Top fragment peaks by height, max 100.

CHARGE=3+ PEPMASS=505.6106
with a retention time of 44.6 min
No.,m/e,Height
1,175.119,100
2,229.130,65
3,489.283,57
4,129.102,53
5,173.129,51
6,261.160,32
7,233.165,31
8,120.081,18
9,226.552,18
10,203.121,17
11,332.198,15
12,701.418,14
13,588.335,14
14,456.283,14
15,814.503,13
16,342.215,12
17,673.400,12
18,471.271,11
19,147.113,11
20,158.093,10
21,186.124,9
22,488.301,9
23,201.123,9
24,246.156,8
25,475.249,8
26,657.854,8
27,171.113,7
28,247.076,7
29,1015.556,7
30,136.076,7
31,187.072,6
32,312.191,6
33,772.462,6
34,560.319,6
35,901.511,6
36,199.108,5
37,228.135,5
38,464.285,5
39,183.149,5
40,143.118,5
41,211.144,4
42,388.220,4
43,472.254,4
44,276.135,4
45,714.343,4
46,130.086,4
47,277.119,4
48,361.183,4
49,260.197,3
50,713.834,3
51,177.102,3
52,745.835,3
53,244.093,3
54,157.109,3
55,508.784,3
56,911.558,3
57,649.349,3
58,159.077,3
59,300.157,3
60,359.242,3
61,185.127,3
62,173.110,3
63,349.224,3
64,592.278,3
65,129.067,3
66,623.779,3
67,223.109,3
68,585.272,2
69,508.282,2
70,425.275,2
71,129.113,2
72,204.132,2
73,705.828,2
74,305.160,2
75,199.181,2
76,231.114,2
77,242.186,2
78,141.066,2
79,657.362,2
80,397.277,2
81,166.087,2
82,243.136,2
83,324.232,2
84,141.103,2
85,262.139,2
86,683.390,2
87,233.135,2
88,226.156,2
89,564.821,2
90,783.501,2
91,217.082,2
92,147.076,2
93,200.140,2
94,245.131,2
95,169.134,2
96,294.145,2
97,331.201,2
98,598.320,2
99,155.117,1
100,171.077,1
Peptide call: TVGELNEVIAKGER, probability 0.99
Elemental formula: C64H111N19O23; Monoisotopic mass: 1513.8100 Da; Mass error: -0.0 ppm; From protein: Uridine kinase (Ferpe_0373, H9UAH0); Residues: 248-261; Measured neutral mass: 1513.810 Da; Residues the ladder does not order: T1-V2, G3-E4, G12-E13
Fragment matches:
y1: 175.119
y4: 489.283
a2: 173.129
y6: 673.400
y4-H2O: 471.271
y1-NH3: 158.093
b2: 201.123
y12²⁺: 657.854
y9: 1015.556
y7: 772.462
y5: 560.319
y8: 901.511
y4-NH3: 472.254
y3: 361.183
y1-H2O: 157.109
y12-NH3²⁺: 649.349
int(GEL): 300.157
y9²⁺: 508.282
Imm-R: 129.113
y10²⁺: 564.821

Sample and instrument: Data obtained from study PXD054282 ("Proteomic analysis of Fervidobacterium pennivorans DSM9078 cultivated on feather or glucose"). Sample source (organism): Fervidobacterium pennivorans DSM 9078. Sample conditions: strain: DSM 9078; genome: CP003260. The digesting enzyme was trypsin. These spectra were measured on Orbitrap Exploris 480.